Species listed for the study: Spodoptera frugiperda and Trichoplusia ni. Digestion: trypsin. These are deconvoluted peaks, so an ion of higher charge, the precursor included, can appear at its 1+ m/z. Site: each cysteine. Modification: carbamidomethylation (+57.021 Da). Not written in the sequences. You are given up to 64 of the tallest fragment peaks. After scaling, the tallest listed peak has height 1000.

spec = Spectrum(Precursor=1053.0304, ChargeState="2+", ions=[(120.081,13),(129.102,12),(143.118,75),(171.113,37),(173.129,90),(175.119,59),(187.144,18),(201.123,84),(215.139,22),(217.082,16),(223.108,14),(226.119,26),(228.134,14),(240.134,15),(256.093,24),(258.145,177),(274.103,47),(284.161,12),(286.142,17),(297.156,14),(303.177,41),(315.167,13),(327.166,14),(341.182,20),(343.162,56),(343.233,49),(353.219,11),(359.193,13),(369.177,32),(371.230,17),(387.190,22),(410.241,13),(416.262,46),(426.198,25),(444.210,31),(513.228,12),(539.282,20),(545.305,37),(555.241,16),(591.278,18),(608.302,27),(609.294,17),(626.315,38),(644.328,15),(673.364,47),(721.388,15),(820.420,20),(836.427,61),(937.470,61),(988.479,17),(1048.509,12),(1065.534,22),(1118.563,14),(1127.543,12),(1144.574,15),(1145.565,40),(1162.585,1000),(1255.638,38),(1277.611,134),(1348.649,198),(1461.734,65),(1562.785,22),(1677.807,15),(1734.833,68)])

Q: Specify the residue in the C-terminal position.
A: Arginine, i.e. R.

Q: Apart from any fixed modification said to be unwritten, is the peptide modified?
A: No modifications to list.

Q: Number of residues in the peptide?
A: 19 residues.

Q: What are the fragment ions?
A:
m/z 1162.585: y9
m/z 1348.649: y11
m/z 258.145: b3
m/z 1277.611: y10
m/z 173.129: a2
m/z 201.123: b2
m/z 143.118: IG-28 internal
m/z 1734.833: y15
m/z 1461.734: y12
m/z 836.427: y6
m/z 937.470: y7
m/z 175.119: y1
m/z 343.162: GIGD internal
m/z 343.233: a4
m/z 274.103: GDT internal
m/z 673.364: y5
m/z 416.262: y3
m/z 303.177: y2
m/z 1145.565: y9-17
m/z 626.315: b7-18
m/z 545.305: y4
m/z 171.113: IG internal
m/z 226.119: PQ internal
m/z 256.093: GDT-18 internal
m/z 215.139: TI internal
m/z 1065.534: y8
m/z 1562.785: y13
m/z 387.190: IGDT internal
m/z 187.144: TI-28 internal
m/z 286.142: IGD internal
m/z 371.230: b4
m/z 217.082: DT internal
m/z 1144.574: y9-18
m/z 644.328: b7
m/z 1677.807: y14
m/z 240.134: b3-18
m/z 228.134: GIG internal
m/z 327.166: PQT internal
m/z 410.241: b5-18
m/z 1048.509: y8-17
m/z 353.219: b4-18

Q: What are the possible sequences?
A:
1) SIGIGDTIADPQTYQEIQR, very high